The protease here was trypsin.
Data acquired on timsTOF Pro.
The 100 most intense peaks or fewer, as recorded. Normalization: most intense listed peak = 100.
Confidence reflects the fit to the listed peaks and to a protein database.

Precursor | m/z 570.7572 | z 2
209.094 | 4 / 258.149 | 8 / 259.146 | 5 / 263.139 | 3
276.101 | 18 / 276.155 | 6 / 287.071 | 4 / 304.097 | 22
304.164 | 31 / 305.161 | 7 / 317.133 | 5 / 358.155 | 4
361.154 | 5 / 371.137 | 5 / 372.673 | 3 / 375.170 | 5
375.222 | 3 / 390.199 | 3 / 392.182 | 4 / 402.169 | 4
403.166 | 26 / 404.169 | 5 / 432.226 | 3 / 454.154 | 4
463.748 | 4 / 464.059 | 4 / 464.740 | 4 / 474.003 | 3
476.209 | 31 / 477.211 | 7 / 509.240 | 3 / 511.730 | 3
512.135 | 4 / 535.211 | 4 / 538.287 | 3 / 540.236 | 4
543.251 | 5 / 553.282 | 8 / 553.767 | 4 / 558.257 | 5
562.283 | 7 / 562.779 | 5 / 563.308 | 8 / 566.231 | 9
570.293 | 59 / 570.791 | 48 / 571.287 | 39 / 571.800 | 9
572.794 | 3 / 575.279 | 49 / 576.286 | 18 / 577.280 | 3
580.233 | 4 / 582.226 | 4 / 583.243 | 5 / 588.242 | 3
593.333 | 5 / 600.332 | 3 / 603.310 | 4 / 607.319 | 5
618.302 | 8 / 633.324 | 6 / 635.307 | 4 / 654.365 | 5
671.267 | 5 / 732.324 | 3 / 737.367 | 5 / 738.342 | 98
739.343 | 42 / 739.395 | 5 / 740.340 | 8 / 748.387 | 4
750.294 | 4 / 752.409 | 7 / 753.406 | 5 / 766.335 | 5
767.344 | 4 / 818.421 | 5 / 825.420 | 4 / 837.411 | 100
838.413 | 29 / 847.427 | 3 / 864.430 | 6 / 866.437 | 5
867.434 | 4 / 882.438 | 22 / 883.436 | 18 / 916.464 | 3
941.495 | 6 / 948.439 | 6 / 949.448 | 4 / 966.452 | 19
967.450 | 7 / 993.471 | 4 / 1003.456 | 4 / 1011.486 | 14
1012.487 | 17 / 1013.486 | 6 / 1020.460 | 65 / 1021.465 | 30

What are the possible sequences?
C[Propionamide]EVYVGDER
Confidence: 99%

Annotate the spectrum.
263.14 int(VY), 276.10 a2, 304.10 b2, 304.16 y2, 375.17 a3, 392.18 int(EVY), 403.17 b3, 404.17 b3 isotope, 476.21 y4, 477.21 y4 isotope, 558.26 y5-17, 566.23 b4, 575.28 y5, 576.29 y5 isotope, 738.34 y6, 739.34 y6 isotope, 740.34 y6 2nd isotope, 837.41 y7, 838.41 y7 isotope, 948.44 y8-18, 949.45 y8-18 isotope, 966.45 y8, 967.45 y8 isotope

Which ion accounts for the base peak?
At m/z 837.411 the ion is y7, which denotes the last 7 residues (VYVGDER), charge 1+.

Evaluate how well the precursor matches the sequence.
The theoretical value, m/z 570.7531, yields a relative error of +7.1 ppm.